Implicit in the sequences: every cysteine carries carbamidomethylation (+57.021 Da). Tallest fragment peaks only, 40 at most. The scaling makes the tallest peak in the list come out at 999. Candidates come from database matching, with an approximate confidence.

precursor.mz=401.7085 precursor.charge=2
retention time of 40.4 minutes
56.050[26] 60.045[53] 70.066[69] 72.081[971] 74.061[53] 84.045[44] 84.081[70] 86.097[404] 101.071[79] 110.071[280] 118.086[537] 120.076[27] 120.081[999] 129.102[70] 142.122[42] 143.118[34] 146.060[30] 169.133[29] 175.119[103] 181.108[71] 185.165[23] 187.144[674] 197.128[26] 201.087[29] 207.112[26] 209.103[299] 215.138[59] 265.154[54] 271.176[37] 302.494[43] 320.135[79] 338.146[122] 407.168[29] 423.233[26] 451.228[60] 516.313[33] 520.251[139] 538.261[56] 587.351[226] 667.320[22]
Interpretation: HAELSFV
Assignment confidence: 98%
Mods: none | Molecular formula: C37H55N9O11 | Error: +0.4 ppm | Share of listed intensity explained: 70% | Bond coverage: 5 of 6 | Protein's organism: Homo sapiens | Order not shown by the fragments: H1-A2
What each peak is: 60.045 immonium S | 72.081 immonium V | 84.045 immonium E-H2O | 86.097 immonium L/I | 110.071 immonium H | 118.086 y1 | 120.081 immonium F | 181.108 a2 | 201.087 AE internal | 209.103 b2 | 265.154 y2 | 320.135 b3-H2O | 338.146 b3 | 423.233 a4 | 451.228 b4 | 520.251 b5-H2O | 538.261 b5 | 667.320 b6-H2O

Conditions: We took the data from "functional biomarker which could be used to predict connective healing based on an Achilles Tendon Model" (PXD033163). The material is from Homo sapiens. Recorded for this sample: material: Achilles tendon biopsy; clinical group: acute Achilles tendon rupture; method: C18 nanoLC, Q Exactive HF, data-dependent HCD. Peptides were produced with trypsin as the protease. Which fragmentation method? HCD.